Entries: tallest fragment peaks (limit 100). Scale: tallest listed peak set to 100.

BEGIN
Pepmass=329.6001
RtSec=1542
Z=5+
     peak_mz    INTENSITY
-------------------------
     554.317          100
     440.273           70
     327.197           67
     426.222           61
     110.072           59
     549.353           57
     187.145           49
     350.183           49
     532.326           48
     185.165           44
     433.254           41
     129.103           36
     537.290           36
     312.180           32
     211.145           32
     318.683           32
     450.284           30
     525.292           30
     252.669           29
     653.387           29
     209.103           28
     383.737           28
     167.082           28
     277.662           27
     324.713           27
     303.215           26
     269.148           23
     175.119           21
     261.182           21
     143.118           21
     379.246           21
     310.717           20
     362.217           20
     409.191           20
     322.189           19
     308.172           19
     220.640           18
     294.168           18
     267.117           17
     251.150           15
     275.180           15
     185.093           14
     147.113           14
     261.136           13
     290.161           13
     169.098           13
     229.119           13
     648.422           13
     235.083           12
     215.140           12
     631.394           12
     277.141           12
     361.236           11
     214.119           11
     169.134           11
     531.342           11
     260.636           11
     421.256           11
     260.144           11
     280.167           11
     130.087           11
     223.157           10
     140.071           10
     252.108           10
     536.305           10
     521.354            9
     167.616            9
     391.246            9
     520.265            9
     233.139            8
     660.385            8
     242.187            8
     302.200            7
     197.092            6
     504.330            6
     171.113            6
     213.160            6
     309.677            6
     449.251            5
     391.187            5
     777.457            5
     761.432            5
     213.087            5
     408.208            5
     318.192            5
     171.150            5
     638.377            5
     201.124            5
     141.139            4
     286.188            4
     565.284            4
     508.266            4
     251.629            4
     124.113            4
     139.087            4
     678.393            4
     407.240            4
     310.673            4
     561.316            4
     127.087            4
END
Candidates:
* KLHAVVETLVNHRK: secure, 99%
Modified residues: none
Calculated monoisotopic mass: 1642.9631 Da
Mass error: +0.6 ppm
Intensity explained: 66%
Bonds covered: 12 of 13
Organism: Homo sapiens
Neutral mass: 1642.964 Da
Residues whose order the peaks leave open: K1-L2
Peak assignments: immonium H 110.072, b3^3+ 127.087, y1-18 129.103, y1-17 130.087, internal AV-28 143.118, y1 147.113, internal AV 171.113, internal LV-28 185.165, internal TL-28 187.145, internal VE-28 201.124, internal HA 209.103, internal LV 213.160, internal VN 214.119, internal TL 215.140, y3^2+ 220.640, internal LH-28 223.157, internal VE 229.119, b2 242.187, internal LH 251.150, internal NH 252.108, y4-17^2+ 269.148, b5^2+ 275.180, y4^2+ 277.662, y2-17 286.188, internal HR 294.168, y2 303.215, internal HAV 308.172, y5-17^2+ 318.683, internal LHA 322.189, b6^2+ 324.713, y5^2+ 327.197, b3-18 361.236, b3-17 362.217, b3 379.246, y6^2+ 383.737, internal HAVV 407.240, internal NHR 408.208, internal LHAV 421.256, b4-17 433.254, y3 440.273, b4 450.284, a5 521.354, b5-18 531.342, b5-17 532.326, y4-18 536.305, y4-17 537.290, b5 549.353, y4 554.317, b6-17 631.394, b6 648.422, y5 653.387, b7 777.457

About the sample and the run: Sample source (organism): Homo sapiens. Peptides were generated by digestion with trypsin. Ion dissociation was performed by HCD.